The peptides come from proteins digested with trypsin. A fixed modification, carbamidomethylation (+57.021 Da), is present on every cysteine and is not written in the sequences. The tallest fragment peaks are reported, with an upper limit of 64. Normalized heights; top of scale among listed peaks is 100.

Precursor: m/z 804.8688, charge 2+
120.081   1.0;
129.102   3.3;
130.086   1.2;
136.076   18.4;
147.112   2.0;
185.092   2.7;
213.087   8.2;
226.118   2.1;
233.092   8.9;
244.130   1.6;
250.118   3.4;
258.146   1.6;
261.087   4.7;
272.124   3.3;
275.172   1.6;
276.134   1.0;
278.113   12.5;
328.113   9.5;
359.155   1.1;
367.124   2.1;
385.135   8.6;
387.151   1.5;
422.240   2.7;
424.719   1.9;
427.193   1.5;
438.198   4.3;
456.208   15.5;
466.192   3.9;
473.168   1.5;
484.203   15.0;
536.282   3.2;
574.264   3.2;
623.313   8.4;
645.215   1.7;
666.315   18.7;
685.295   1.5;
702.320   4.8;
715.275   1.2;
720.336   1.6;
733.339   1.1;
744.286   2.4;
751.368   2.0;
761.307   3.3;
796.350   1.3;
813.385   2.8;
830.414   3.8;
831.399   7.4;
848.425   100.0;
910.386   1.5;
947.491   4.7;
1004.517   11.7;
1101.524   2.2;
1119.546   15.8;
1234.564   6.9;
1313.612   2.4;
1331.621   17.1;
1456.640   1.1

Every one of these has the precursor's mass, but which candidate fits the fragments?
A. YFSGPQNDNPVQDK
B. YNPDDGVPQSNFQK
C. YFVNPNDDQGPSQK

Answer B: YNPDDGVPQSNFQK. The b and y ions that match come to 1 for A, 16 for B and 2 for C.

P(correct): 0.99
Fragment annotation: imm. F (120.081) | y1-H2O (129.102) | y1-NH3 (130.086) | imm. Y (136.076) | y1 (147.112) | int(PD-CO) (185.092) | int(PD) (213.087) | int(PQ) (226.118) | a2 (250.118) | y2-NH3 (258.146) | b2-NH3 (261.087) | int(DGV) (272.124) | y2 (275.172) | int(FQ) (276.134) | b2 (278.113) | int(PDD) (328.113) | int(PDDG) (385.135) | int(DDGV) (387.151) | y3 (422.240) | y7++ (424.719) | int(PQSN) (427.193) | b4-NH3 (473.168) | int(PDDGV) (484.203) | y4 (536.282) | int(PQSNF) (574.264) | y5 (623.313) | b6-NH3 (645.215) | y12++ (666.315) | int(PQSNFQ) (702.320) | b7-NH3 (744.286) | y6 (751.368) | b7 (761.307) | precursor-NH3++ (796.350) | y7-H2O (830.414) | y7-NH3 (831.399) | y7 (848.425) | y8 (947.491) | y9 (1004.517) | y10-H2O (1101.524) | y10 (1119.546) | y11 (1234.564) | y12-H2O (1313.612) | y12 (1331.621)